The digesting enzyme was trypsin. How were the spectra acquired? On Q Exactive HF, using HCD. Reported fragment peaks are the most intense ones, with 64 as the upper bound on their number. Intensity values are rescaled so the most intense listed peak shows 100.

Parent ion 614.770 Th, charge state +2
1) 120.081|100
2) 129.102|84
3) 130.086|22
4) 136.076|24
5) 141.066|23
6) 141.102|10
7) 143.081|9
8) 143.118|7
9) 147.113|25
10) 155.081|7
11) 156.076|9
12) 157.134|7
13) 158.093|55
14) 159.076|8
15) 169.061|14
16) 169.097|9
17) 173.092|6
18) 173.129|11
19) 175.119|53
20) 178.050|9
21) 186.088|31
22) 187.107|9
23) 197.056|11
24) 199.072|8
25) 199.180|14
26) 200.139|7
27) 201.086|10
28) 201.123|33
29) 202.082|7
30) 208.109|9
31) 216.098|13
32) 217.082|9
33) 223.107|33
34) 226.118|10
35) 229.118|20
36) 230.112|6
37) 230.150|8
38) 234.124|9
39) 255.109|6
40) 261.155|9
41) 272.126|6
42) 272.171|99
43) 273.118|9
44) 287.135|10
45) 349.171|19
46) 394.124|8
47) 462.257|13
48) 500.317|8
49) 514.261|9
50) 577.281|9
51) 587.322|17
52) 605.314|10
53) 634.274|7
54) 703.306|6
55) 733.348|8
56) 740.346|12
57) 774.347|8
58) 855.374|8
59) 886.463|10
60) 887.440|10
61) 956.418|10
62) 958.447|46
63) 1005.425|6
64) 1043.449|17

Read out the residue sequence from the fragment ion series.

The precursor at m/z 614.770 with charge 2+ has a neutral mass of 1227.525 Da.

y-ion ladder, read starting at the C-terminus, from H2O plus a proton (19.018):
y1 147.113: +128.095 = K
y3 349.171: +202.058 = perhaps A + M, or C + V, or D + S (order unknown)
y4 462.257: +113.086 = L/I
y5 577.281: +115.024 = D
y6 740.346: +163.065 = Y
y7 855.374: +115.028 = D
y8 956.418: +101.044 = T
y9 1043.449: +87.031 = S
What is left from the last y ion to MH+: 185.08 = perhaps A + N, or G + Q (order unknown)

The b series is read from the N-terminus and starts from a proton (1.007):
b2 186.088: +185.081 = perhaps A + N, or G + Q (order unknown)
b3 273.118: +87.030 = S

Sequence with mass gaps: [gap 185.081]STDYDL[gap 202.058]K. Any L could be I.

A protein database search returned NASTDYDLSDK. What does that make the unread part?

185.081: NA, 185.080 by calculation
202.058: SD, 202.059 by calculation
The peptide's calculated mass is 1227.526 Da.

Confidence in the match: 99%
Peaks accounted for: 129.102: y1-H2O, 130.086: y1-NH3, 136.076: immonium Y, 147.113: y1, 158.093: a2, 169.061: b2-NH3, 186.088: b2, 255.109: b3-H2O, 273.118: b3, 349.171: y3, 394.124: internal-DYD, 462.257: y4, 577.281: y5, 740.346: y6, 855.374: y7, 956.418: y8, 1043.449: y9